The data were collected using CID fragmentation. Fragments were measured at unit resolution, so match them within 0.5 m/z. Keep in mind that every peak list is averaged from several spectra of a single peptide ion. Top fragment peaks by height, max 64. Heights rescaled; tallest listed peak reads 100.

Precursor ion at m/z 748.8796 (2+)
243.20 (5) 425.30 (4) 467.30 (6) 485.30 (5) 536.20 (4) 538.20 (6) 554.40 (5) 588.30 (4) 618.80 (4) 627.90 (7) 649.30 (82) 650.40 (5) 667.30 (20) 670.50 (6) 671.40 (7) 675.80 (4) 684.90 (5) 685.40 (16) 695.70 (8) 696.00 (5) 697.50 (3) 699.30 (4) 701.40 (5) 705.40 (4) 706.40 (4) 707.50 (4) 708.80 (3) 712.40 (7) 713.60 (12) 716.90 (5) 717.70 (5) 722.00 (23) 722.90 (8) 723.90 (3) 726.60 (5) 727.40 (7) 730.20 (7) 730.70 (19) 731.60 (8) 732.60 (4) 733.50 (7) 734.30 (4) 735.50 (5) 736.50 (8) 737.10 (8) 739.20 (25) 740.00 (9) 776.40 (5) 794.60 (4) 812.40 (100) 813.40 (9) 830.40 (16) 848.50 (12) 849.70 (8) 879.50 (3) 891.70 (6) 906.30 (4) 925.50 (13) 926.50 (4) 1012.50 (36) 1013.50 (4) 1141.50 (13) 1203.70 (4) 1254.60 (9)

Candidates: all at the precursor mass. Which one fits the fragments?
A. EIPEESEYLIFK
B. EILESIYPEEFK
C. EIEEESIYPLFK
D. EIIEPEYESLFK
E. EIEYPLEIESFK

Best fit: B

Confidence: high, 99%
Fragment ions:
mz,ion
812.40,y6
649.30,y5
1012.50,y8
667.30,b6-H2O
685.40,b6
830.40,b7-H2O
925.50,y7
1141.50,y9
848.50,b7
1254.60,y10
813.40,y6 isotope
627.90,y10++
467.30,b4-H2O
650.40,y5 isotope
243.20,b2
554.40,b5-H2O
485.30,b4
1013.50,y8 isotope
926.50,y7 isotope
1203.70,b10